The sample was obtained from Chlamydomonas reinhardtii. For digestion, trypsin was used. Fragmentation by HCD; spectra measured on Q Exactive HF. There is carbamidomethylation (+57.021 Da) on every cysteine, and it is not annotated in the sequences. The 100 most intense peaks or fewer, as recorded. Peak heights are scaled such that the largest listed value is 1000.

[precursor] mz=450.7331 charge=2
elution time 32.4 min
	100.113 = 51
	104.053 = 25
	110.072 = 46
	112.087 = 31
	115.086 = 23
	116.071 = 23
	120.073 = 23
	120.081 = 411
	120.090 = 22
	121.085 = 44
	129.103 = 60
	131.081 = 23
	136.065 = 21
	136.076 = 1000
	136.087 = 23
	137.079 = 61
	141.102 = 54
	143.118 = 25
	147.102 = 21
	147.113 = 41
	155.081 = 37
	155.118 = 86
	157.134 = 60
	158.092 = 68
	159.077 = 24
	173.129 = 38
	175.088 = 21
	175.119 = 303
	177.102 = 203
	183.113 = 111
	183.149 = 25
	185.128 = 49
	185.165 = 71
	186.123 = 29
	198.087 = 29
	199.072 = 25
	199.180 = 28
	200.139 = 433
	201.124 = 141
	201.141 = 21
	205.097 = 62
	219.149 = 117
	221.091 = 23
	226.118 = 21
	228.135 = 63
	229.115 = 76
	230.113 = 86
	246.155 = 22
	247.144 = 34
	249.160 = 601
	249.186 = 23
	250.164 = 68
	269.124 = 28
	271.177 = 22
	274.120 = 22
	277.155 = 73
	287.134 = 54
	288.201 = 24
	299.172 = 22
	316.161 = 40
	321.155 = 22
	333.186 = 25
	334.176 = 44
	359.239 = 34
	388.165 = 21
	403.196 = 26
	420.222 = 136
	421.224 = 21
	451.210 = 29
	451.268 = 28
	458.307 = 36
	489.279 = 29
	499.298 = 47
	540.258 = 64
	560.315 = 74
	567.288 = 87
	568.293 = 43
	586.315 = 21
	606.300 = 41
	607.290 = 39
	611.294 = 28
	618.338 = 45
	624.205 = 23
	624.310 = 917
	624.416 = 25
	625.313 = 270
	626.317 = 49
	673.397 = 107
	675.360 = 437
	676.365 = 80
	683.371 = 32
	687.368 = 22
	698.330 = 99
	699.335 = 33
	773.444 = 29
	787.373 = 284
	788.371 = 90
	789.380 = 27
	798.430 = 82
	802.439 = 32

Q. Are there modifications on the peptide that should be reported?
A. No, none.

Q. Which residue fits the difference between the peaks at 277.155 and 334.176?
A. The residue mass of glycine (G) is 57.021, which matches the gap of 57.021.

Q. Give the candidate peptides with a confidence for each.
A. LYGFSSAR
Confidence in the match: confident, 99%

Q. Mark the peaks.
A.
y1+ 175.119
y2+ 246.155
y3+ 333.186
y4+ 420.222
y5+ 567.288
y6+ 624.310
y7+ 787.373
b2+ 277.155
b3+ 334.176
y1-NH3+ 158.092
y4-NH3+ 403.196
y6-H2O+ 606.300
a2+ 249.160
int. SA-CO 131.081
int. SA 159.077
int. GF-CO 177.102
int. GF 205.097
int. YG 221.091
immonium R-NH3 112.087
immonium F 120.081
immonium Y 136.076
immonium F isotope 121.085
immonium Y isotope 137.079
a2+ isotope 250.164
y4+ isotope 421.224
y5+ isotope 568.293
y6+ isotope 625.313
y6+ 2nd isotope 626.317
y7+ isotope 788.371
y7+ 2nd isotope 789.380

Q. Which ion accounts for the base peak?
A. The annotation at m/z 136.076 is immonium Y, which stands for the immonium ion of tyrosine.